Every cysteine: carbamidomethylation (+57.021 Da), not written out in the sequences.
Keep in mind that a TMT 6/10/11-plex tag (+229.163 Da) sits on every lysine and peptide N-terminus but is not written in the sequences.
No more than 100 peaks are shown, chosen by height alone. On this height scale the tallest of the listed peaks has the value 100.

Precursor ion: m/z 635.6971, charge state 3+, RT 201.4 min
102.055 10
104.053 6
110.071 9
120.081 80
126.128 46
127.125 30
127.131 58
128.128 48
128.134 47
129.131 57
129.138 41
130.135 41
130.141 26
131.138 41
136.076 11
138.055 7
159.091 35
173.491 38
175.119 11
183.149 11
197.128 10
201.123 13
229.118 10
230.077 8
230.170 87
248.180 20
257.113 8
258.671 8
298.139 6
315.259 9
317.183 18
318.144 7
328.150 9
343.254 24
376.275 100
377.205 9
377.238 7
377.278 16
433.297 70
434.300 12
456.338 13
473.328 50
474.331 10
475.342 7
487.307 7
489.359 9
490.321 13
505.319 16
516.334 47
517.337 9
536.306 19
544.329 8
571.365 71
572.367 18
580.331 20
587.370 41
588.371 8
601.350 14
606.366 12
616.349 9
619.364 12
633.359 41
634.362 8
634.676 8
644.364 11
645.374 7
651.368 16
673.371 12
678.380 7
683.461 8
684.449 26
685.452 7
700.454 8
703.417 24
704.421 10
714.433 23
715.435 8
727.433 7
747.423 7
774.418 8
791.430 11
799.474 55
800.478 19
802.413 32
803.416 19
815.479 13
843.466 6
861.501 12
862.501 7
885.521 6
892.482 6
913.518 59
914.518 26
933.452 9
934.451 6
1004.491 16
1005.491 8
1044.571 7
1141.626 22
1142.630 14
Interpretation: ILDIDNIDLAM[Oxidation]GK
Estimated probability: 99%
Modified residues: oxidation on M11
Formula: C78[13C]8H147N17[15N]2O26S
Calculated mass: 1904.0694 Da
Precursor mass error: +0.0 ppm
Matched intensity: 62%
Observed mass: 1904.069 Da
Order not shown by the fragments: I7-D8
Matched peaks: y1 +K at 376.275; y2 +G at 433.297; y3 +M[Oxidation] at 580.331; y4 +A at 651.368; b1 +I at 343.254; b2 +L at 456.338; b3 +D at 571.365; b4 +I at 684.449; b5 +D at 799.474; b6 +N at 913.518; b8 +ID at 1141.626; y3-CH4SO at 516.334; y4-CH4SO at 587.370; y4-H2O at 633.359; y5-CH4SO at 700.454; y5-NH3 at 747.423; y6-CH4SO at 815.479; a1 at 315.259; a6 at 885.521; imm(M) at 104.053; tag ion at 230.170; tag reporter at 126.128; tag reporter at 127.125; tag reporter at 127.131; tag reporter at 128.128; tag reporter at 128.134; tag reporter at 129.131; tag reporter at 129.138; tag reporter at 130.135; tag reporter at 130.141; tag reporter at 131.138; y1+i at 377.278; y2+i at 434.300; y3-CH4SO+i at 517.337; b3+i at 572.367; y4-CH4SO+i at 588.371; y4-H2O+i at 634.362; b4+i at 685.452; b5+i at 800.478; b6+i at 914.518; b8+i at 1142.630
Probable co-eluting peptide: IGGSEEMAWLQICEPTEK, 4+, precursor 634.83. Ions: y2 at 505.319; b4 at 544.329; y3 at 606.366; b5 at 673.371; y4 at 703.417; b6 at 802.413; b7 at 933.452; b8 at 1004.491

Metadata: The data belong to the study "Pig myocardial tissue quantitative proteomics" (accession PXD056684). The biological source of the sample is Sus scrofa domesticus. Sample details: strain: Large White; material: myocardial tissue. The proteins were cleaved with trypsin. Data were collected with HCD fragmentation on Orbitrap Fusion.